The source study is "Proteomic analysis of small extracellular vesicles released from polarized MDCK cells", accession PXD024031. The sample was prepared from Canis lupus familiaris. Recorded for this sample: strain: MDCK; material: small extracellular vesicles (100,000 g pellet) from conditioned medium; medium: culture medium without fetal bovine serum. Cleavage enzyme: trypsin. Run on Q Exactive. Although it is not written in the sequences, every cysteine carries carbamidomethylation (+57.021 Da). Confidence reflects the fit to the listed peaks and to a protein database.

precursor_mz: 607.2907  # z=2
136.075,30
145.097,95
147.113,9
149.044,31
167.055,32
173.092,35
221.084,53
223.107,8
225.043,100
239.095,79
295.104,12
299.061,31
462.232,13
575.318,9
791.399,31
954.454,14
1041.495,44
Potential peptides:
1. TASYSEIWEK: near certain
Modifications: none; Formula: C55H80N12O19; Calculated mass: 1212.5663 Da; Cleavages seen: 6 of 9; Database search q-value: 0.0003; Protein's organism: Canis lupus; Stretches of unproven order: T1-A2, S5-E6, W8-E9
Marked peaks: 147.113 (y1 +K) | 462.232 (y3 +WE) | 575.318 (y4 +I) | 791.399 (y6 +SE) | 954.454 (y7 +Y) | 1041.495 (y8 +S) | 173.092 (b2 +TA) | 145.097 (a2) | 136.075 (Y immonium)